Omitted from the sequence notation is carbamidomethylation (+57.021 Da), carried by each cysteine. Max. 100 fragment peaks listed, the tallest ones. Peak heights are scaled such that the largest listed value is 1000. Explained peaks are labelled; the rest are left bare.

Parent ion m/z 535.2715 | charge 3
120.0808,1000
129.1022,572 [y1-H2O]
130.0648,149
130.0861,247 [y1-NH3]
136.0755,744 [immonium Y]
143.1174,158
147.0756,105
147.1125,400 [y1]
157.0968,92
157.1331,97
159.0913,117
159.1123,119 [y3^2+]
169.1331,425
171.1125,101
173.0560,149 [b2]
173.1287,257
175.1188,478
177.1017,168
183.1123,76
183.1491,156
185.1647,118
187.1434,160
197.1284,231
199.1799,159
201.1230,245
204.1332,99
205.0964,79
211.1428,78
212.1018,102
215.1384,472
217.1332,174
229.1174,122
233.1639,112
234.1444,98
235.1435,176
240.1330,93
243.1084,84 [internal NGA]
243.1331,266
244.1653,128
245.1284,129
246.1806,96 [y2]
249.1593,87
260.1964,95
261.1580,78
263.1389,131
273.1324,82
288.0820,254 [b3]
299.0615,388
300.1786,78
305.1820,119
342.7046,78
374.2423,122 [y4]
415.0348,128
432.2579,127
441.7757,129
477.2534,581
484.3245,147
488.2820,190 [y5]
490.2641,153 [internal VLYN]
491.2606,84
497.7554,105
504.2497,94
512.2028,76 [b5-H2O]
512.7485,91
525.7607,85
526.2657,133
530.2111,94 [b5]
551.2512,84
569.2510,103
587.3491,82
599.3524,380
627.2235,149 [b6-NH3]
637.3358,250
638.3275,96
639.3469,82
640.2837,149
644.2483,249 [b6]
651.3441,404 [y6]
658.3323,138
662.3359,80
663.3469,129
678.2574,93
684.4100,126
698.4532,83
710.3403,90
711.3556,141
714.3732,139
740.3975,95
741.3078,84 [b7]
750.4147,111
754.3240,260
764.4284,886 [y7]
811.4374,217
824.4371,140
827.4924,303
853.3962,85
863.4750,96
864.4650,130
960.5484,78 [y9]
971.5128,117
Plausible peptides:
* DGDLENPVLYNGAVK - 99%
PTMs: none | Molecular formula: C70H110N18O25 | Species: Mus musculus | Residues the ladder does not order: D1-G2, L4-E5

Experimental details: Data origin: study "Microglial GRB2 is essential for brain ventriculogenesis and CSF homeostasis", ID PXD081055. Origin (species): Mus musculus. Cleaved with trypsin. Spectra were recorded on Q Exactive Plus using HCD fragmentation.